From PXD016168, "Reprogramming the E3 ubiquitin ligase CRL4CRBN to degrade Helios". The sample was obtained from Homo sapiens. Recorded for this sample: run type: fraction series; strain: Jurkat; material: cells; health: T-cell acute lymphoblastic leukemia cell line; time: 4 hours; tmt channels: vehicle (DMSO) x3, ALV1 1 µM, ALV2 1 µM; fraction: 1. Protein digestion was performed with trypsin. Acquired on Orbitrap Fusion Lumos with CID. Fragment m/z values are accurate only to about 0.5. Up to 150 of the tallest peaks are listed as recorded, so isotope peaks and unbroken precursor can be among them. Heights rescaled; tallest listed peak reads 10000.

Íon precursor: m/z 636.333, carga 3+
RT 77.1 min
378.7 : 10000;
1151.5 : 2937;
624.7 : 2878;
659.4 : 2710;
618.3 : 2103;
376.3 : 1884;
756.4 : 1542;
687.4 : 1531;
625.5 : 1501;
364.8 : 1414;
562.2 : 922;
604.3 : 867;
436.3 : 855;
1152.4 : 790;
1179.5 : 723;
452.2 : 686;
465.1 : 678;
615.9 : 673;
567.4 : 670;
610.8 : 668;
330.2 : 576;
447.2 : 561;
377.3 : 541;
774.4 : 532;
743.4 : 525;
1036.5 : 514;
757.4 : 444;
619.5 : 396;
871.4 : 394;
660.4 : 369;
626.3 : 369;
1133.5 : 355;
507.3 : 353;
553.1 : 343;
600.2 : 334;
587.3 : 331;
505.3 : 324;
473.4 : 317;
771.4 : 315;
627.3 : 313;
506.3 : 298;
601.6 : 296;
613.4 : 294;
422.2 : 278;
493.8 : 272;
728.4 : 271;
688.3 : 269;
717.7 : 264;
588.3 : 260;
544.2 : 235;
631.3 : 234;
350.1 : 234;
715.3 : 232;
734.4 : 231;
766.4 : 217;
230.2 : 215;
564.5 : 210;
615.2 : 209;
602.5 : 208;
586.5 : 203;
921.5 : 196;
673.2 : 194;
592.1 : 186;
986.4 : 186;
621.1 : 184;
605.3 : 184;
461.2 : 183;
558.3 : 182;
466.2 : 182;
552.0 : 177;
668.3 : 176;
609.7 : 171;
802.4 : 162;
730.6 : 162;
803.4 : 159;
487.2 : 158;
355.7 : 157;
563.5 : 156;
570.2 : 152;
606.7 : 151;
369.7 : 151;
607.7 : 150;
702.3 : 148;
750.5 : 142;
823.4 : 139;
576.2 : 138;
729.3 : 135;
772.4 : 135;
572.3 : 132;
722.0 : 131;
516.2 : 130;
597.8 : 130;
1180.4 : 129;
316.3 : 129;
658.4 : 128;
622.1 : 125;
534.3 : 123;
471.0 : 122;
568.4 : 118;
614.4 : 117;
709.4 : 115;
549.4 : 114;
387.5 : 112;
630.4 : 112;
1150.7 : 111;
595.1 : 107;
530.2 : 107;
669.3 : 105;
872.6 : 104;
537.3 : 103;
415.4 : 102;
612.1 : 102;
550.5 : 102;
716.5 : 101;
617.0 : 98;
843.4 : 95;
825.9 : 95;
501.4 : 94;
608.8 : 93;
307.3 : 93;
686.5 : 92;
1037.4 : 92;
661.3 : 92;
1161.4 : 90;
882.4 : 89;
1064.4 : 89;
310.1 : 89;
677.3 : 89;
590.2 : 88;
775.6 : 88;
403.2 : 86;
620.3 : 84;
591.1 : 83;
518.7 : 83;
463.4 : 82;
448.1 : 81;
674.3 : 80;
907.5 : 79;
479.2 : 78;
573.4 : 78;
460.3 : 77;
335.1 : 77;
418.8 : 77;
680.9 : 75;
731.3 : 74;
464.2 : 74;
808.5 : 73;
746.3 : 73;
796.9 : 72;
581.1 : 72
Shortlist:
#1 (tmt)-GEATVSFDDPPS(fo)AK(tmt), probability 90%
Modified residues: a TMT 6/10/11-plex tag on the N-terminus, formylation on S12 and a TMT 6/10/11-plex tag on K14; Calculated monoisotopic mass: 1905.9726 Da; Matched intensity: 53%; Backbone bonds with an ion: 9 of 13; Measured neutral mass: 1905.977 Da
Assigned peaks:
376.3 y1
447.2 y2
562.2 y3
659.4 y4
330.2 y4++
756.4 y5
378.7 y5++
871.4 y6
436.3 y6++
493.8 y7++
610.8 y9++
687.4 b5
774.4 b6
1036.5 b8
1151.5 b9
624.7 b10++
766.4 b13++
452.2 b7-H2O++
377.3 y1 M+1
448.1 y2 M+1
688.3 b5 M+1
872.6 y6 M+1
1037.4 b8 M+1
1152.4 b9 M+1